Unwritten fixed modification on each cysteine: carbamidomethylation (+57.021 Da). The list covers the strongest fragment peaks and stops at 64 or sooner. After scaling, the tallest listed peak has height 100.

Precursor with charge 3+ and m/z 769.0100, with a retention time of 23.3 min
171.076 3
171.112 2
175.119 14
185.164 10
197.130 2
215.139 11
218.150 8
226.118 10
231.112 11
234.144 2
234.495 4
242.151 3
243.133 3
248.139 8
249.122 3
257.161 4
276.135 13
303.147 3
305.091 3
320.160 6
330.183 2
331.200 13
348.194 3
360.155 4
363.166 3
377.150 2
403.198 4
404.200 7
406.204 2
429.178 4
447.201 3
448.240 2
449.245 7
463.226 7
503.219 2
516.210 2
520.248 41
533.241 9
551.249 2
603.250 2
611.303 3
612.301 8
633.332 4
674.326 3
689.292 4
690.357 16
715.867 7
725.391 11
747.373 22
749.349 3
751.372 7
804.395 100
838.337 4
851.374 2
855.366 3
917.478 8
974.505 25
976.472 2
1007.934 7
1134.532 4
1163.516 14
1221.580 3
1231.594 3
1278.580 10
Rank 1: QFTSSSSMK(+43.01)GSCGIGGGIGGGSSR [85%]
Modifications: carbamylation on K9
Chemical formula: C90H149N31O36S2
Monoisotopic mass: 2304.0223 Da
Explained intensity: 62%
Backbone bonds with an ion: 15 of 23
Precursor neutral mass: 2304.008 Da
Peaks accounted for:
171.11 GI internal
175.12 y1
231.11 FT-H2O internal
248.14 a2
249.12 FT internal
276.14 b2
303.15 MK(+43.01) internal
305.09 GSC internal
360.16 b3-NH3
406.20 y4
447.20 SMK(+43.01)G internal
463.23 y5
503.22 y6-NH3
520.25 y6
533.24 b5-H2O
551.25 b5
633.33 y7
690.36 y8
747.37 y9
804.40 y10
838.34 b8-H2O
917.48 y11
974.51 y12
1134.53 y13
1221.58 y14
1278.58 y15

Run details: The sample analysed here came from Homo sapiens. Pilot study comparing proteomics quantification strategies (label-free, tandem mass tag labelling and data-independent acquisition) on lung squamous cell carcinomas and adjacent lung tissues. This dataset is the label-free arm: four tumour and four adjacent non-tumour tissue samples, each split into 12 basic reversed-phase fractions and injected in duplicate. Recorded for this sample: material: lung tissue; clinical group: lung squamous cell carcinoma tumor; method: label-free LC-MS/MS, Q Exactive, basic reversed-phase fractionation; fraction: bRPLC fraction 06. enzyme=trypsin. MS2 fragmentation method: HCD.